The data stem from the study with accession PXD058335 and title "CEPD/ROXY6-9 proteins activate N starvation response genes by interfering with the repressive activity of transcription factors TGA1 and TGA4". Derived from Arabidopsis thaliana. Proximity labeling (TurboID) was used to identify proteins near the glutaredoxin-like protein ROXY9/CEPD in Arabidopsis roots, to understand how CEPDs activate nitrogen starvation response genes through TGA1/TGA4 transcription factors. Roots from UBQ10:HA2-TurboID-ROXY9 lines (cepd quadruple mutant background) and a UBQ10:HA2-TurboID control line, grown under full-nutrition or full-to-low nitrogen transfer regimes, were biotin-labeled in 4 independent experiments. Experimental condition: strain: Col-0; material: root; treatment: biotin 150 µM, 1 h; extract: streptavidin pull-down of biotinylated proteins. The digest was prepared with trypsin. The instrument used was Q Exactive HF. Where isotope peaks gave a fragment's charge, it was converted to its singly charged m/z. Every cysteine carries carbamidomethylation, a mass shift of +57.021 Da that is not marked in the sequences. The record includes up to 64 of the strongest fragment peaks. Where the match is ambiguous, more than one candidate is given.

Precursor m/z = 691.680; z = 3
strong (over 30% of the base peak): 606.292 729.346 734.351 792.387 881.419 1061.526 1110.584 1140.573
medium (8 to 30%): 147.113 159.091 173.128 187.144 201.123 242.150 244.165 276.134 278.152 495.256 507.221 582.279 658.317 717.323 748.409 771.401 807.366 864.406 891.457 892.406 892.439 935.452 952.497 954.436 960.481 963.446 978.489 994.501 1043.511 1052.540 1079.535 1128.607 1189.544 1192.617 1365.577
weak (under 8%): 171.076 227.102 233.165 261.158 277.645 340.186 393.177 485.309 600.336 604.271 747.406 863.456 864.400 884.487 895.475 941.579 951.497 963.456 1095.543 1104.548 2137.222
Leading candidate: KLDFSSGGVSTIFQVNDMK (confidence 0.99)
PTMs: none
Matched intensity: 49%
Measured neutral mass: 2072.018 Da
Residues the ladder does not order: K1-G8
Peak labels: 147.113 = y1 | 233.165 = internal IF-CO | 261.158 = internal IF | 276.134 = internal FQ | 278.152 = y2 | 340.186 = b3-NH3 | 393.177 = y3 | 507.221 = y4 | 606.292 = y5 | 717.323 = y6-NH3 | 734.351 = y6 | 792.387 = b8 | 863.456 = a9 | 864.400 = y7-NH3 | 881.419 = y7 | 891.457 = b9 | 960.481 = b10-H2O | 978.489 = b10 | 994.501 = y8 | 1061.526 = b11-H2O | 1079.535 = b11 | 1095.543 = y9 | 1192.617 = b12